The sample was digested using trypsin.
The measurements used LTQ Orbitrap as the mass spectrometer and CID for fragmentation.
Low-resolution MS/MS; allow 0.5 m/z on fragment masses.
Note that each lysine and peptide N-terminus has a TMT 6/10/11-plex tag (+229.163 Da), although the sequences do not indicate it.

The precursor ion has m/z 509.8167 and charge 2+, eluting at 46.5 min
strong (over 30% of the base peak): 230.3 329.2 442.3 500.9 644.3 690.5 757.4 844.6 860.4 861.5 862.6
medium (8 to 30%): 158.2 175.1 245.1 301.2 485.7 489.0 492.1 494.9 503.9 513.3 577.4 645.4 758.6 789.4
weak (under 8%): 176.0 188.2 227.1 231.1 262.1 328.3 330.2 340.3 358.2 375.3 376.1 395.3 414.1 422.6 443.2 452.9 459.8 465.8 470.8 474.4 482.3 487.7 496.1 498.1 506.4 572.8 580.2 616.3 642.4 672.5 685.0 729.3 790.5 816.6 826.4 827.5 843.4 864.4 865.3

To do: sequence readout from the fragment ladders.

Precursor at m/z 509.8167 and 2+, hence neutral mass 1017.619 Da.

y ladder, starting at 19.018 for water plus a proton, read from the C-terminus:
y1 175.1: +156.1 = R
y2 262.1: +87.0 = S
y3 375.3: +113.2 = L/I
y4 506.4: +131.1 = M
y5 577.4: +71.0 = A
y6 690.5: +113.1 = L/I
From the last y ion up to MH+: 328.1 = V with the terminal +229.16

In the b series, reading runs from the N-terminus and begins at a proton (1.007):
b1 329.2: +328.2 = V with the terminal +229.16
b2 442.3: +113.1 = L/I
b3 513.3: +71.0 = A
b4 644.3: +131.0 = M
b5 757.4: +113.1 = L/I
b6 844.6: +87.2 = S
End of the b ladder to MH+ - H2O: 156.0 = R

The matched sequence, VLAMLSR, has a theoretical mass of 1017.621 Da. Note that the steps do not separate L from I.

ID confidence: almost certain, 99%
Assigned peaks: 175.1 is y1 | 245.1 is y2-NH3 | 262.1 is y2 | 301.2 is a1 | 329.2 is b1 | 358.2 is y3-NH3 | 375.3 is y3 | 442.3 is b2 | 443.2 is b2 isotope | 500.9 is prec-H2O++ | 506.4 is y4 | 513.3 is b3 | 577.4 is y5 | 644.3 is b4 | 645.4 is b4 isotope | 672.5 is y6-H2O | 690.5 is y6 | 757.4 is b5 | 758.6 is b5 isotope | 826.4 is b6-H2O | 827.5 is b6-H2O isotope | 844.6 is b6